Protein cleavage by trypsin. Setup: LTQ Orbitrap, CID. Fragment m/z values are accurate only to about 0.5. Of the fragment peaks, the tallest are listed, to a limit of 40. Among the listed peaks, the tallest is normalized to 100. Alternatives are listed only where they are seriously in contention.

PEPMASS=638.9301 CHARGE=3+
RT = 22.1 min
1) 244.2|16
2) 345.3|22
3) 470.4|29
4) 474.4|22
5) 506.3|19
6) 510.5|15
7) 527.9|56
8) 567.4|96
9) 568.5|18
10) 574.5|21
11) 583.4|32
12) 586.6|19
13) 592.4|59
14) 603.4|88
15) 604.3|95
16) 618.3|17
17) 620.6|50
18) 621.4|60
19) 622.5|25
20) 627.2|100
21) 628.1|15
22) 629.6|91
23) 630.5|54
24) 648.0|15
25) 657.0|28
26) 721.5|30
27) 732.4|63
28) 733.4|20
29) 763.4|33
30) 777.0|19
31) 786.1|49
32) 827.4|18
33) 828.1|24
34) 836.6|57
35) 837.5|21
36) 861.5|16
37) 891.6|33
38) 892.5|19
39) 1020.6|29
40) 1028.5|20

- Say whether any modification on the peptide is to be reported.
  No, none.

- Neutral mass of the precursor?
  Applying (m/z − 1.00728) × 3 yields 1913.768 Da.

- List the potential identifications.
  LANHDEGSDDEEEETPK (prob. 99%)

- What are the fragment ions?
  244.2 y2 | 345.3 y3 | 470.4 b9 2+ | 474.4 y4 | 527.9 b10 2+ | 583.4 b11-H2O 2+ | 592.4 b11 2+ | 603.4 y5 | 618.3 y11 2+ | 648.0 b12-H2O 2+ | 657.0 b12 2+ | 721.5 b13 2+ | 732.4 y6 | 733.4 y6 13C | 777.0 b14-H2O 2+ | 786.1 b14 2+ | 827.4 b15-H2O 2+ | 836.6 b15 2+ | 861.5 y7

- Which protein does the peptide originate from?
  Coiled-coil and C2 domain-containing protein 1A (Cc2d1a, Q8K1A6), residues 428 to 444.